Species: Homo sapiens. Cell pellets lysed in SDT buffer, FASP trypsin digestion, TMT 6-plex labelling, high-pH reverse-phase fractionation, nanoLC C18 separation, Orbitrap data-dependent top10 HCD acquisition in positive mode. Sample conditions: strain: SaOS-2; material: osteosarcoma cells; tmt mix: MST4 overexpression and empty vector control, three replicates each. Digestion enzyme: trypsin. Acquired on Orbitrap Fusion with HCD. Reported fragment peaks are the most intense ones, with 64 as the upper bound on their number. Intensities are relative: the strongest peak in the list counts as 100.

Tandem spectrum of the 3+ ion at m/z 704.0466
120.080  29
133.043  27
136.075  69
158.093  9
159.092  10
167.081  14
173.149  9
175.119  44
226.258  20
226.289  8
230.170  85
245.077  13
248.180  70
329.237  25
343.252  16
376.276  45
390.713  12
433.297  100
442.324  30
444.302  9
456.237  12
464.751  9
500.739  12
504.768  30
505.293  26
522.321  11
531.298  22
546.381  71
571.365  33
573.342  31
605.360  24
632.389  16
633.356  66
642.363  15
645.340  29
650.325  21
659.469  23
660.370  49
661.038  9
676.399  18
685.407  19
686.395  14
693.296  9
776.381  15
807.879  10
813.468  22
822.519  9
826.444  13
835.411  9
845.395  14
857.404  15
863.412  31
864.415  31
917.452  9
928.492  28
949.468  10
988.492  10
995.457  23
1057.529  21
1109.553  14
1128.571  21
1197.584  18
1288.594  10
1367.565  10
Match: [+229.1629]-VIENQDEAC[+57.0215]YILGK[+229.1629], 0.99
Modifications: a TMT 6/10/11-plex tag on the N-terminus, carbamidomethylation on C9 and a TMT 6/10/11-plex tag on K14 | Molecular formula: C87[13C]8H154N20[15N]2O29S | Monoisotopic mass: 2109.1182 Da | Intensity explained: 41% | Cleavages seen: 13 of 13 | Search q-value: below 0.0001 | Species: Homo sapiens | Neutral mass: 2109.118 Da | Order not shown by the fragments: none
Fragment ions: 133.043 immonium C(cam) | 136.075 immonium Y | 230.170 whole tag | 329.237 b1 | 376.276 y1 | 433.297 y2 | 442.324 b2 | 546.381 y3 | 571.365 b3 | 659.469 y4 | 685.407 b4 | 813.468 b5 | 822.519 y5 | 928.492 b6 | 1057.529 b7 | 1128.571 b8 | 1288.594 b9